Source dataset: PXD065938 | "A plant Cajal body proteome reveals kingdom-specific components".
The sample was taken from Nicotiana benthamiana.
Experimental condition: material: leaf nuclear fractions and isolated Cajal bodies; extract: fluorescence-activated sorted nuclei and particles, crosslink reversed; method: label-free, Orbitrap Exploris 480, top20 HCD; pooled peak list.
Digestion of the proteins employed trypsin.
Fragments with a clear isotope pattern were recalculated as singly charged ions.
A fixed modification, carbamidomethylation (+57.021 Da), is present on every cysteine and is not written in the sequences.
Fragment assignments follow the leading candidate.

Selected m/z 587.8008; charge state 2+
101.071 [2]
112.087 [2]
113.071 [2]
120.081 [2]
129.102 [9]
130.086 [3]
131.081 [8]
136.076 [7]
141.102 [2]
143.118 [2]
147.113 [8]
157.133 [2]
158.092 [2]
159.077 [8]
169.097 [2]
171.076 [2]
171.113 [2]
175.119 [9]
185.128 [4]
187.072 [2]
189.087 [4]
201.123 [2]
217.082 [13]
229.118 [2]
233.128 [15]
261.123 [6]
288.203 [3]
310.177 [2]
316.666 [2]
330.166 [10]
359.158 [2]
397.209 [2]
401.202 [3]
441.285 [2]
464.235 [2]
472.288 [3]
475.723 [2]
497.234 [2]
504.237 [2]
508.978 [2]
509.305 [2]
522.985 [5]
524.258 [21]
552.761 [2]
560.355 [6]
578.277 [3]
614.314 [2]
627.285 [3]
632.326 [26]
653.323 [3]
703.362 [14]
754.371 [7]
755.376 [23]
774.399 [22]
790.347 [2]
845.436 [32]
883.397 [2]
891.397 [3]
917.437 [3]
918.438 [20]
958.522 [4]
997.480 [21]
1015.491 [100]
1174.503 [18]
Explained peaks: 845.436 y9, 632.326 y6, 774.399 y8, 703.362 y7, 217.082 b2, 330.166 b3, 129.102 y1-H2O, 147.113 y1, 958.522 y10, 189.087 a2, 130.086 y1-NH3, 401.202 b4, 464.235 y4, 316.666 y6 2+, 614.314 y6-H2O
Call: TDIAAAPASETK
Match probability: 0.99
Molecular formula: C49H83N13O20
Precursor error: -0.6 ppm
Cleavages seen: 7 of 11
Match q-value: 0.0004
Protein match: Uncharacterized protein (LOC107804343, A0A1S4B4K5)
Position in protein: 129-140
Neutral mass: 1173.587 Da
Residues whose order the peaks leave open: T1-D2, P7-A8, S9-T11